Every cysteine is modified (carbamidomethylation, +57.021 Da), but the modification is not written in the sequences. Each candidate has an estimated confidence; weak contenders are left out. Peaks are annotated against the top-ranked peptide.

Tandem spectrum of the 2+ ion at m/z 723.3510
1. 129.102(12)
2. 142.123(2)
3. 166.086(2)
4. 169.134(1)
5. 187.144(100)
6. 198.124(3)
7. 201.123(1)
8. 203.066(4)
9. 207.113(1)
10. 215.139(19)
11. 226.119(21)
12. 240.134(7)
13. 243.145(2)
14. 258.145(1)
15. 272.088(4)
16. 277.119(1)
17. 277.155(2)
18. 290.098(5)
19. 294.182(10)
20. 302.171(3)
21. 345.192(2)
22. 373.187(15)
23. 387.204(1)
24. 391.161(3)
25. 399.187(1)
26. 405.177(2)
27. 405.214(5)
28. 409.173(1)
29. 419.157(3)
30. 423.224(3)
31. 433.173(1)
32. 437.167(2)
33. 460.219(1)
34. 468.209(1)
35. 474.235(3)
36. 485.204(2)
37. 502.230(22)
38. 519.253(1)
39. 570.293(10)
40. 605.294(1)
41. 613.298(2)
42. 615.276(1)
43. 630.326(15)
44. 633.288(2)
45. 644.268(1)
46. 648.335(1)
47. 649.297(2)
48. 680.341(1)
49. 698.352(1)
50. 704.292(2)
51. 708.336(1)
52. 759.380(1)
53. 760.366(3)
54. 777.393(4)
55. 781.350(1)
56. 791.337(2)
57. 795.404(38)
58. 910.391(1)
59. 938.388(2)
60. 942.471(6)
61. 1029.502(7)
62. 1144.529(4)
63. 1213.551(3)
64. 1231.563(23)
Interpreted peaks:
y1 166.086
a2 187.144
internal-PQ-CO 198.124
internal-LS 201.123
internal-SD 203.066
b2 215.139
internal-PQ 226.119
internal-EK-H2O 240.134
internal-EK 258.145
internal-SDS-H2O 272.088
internal-FE 277.119
y2-NH3 277.155
internal-SDS 290.098
y2 294.182
b3 302.171
internal-FPQ 373.187
b4-H2O 399.187
internal-QFE 405.177
y3-H2O 405.214
y3 423.224
internal-SDSF 437.167
internal-SFPQ 460.219
internal-PQFE 502.230
y4 570.293
internal-PQFEK 630.326
b6-H2O 633.288
y5-H2O 680.341
y5 698.352
y6-H2O 777.393
y6 795.404
y7 942.471
y8 1029.502
y9 1144.529
y10-H2O 1213.551
y10 1231.563
ID: TLSDSFPQFEKF
Confidence: 99%
Modifications: none
Monoisotopic mass: 1444.6874 Da
Error: +0.0 ppm
Intensity explained: 85%
Source protein: Ubiquitin carboxyl-terminal hydrolase 14 (usp-14, Q17361)
Protein positions: 176-187
Protein's organism: Caenorhabditis elegans
Residues whose order the peaks leave open: T1-L2

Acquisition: Sample origin: Caenorhabditis elegans. Recorded for this sample: strain: syp-4::ha(ie29); gfp::cosa-1(meIs8); genotype: HA-tagged SYP-4, GFP-tagged COSA-1; material: meiotic nuclei from germline; time: young adult (48 hours after L1); medium: peptone-enriched nematode growth medium with E. coli OP50; treatment: bait: anti-HA antibody (SYP-4::HA); extract: anti-HA immunoprecipitation, in-gel digestion. The enzyme used for digestion was chymotrypsin.